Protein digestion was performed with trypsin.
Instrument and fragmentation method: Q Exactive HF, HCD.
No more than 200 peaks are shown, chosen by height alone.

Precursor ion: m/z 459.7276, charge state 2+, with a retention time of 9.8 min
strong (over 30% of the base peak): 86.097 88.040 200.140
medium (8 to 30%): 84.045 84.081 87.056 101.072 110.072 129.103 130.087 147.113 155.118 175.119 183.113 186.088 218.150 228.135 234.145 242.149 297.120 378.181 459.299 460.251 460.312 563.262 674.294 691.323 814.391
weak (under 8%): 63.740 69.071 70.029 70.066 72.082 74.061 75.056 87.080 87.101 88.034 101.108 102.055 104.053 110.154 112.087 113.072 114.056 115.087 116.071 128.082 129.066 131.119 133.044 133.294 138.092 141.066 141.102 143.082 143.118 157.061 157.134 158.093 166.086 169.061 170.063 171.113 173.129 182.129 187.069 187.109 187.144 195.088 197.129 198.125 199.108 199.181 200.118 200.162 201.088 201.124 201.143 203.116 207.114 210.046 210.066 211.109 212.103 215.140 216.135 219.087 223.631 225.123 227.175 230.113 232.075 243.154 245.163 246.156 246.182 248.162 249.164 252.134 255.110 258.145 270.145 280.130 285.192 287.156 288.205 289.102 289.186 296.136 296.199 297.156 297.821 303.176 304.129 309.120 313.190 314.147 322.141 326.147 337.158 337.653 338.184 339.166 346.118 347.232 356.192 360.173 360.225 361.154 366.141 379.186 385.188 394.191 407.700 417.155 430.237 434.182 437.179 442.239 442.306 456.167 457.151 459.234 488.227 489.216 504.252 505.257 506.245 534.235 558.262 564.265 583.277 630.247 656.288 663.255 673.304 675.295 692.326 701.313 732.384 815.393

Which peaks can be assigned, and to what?
147.113 [y1 +K] | 218.150 [y2 +A] | 378.181 [y3 +C[Carbamidomethyl]] | 506.245 [y4 +Q] | 563.262 [y5 +G] | 691.323 [y6 +Q] | 228.135 [b2 +NL] | 356.192 [b3 +Q] | 129.103 [y1-H2O] | 130.087 [y1-NH3] | 201.124 [y2-NH3] | 360.173 [y3-H2O] | 361.154 [y3-NH3] | 488.227 [y4-H2O] | 489.216 [y4-NH3] | 674.294 [y6-NH3] | 337.653 [y6-NH3^2+] | 394.191 [y7-NH3^2+] | 211.109 [b2-NH3] | 338.184 [b3-H2O] | 339.166 [b3-NH3] | 87.056 [a1] | 200.140 [a2] | 158.093 [int(QG-CO)] | 186.088 [int(QG)] | 232.075 [int(C[Carbamidomethyl]A)] | 242.149 [int(LQ)] | 314.147 [int(QGQ)] | 346.118 [int(GQC[Carbamidomethyl])] | 417.155 [int(GQC[Carbamidomethyl]A)] | 84.045 [imm. Q-NH3] | 84.081 [imm. K-NH3] | 86.097 [imm. L/I] | 101.072 [imm. Q] | 101.108 [imm. K] | 133.044 [imm. C(cam)] | 87.101 [imm. L/I M+1] | 243.154 [int(LQ) M+1] | 379.186 [y3 M+1] | 564.265 [y5 M+1] | 675.295 [y6-NH3 M+1] | 692.326 [y6 M+1]

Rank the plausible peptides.
1. NLQGQC[Carbamidomethyl]AK (near certain, 99%)